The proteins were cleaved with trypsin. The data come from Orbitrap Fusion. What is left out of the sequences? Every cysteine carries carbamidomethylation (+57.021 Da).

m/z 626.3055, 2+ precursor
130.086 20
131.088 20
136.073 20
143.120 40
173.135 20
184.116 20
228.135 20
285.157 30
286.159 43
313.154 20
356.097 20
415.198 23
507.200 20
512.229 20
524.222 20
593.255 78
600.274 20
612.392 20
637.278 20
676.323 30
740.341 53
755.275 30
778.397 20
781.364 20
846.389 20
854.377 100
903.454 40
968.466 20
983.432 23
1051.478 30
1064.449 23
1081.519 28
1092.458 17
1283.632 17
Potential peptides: {"GLNLNFPM(ox)SDK": "firm"}
PTMs: oxidation on M8
Chemical formula: C54H86N14O18S
Monoisotopic mass: 1250.5965 Da
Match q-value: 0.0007
Measured neutral mass: 1250.596 Da
Order taken from the database: G1-L2, P7-M8, S9-K11
Marked peaks:
| m/z | ion |
|---|---|
| 130.086 | y1-NH3 |
| 143.120 | a2 |
| 228.135 | int LN |
| 285.157 | b3 |
| 593.255 | y5 |
| 740.341 | y6 |
| 854.377 | y7 |
| 903.454 | b8 |
| 1081.519 | y9 |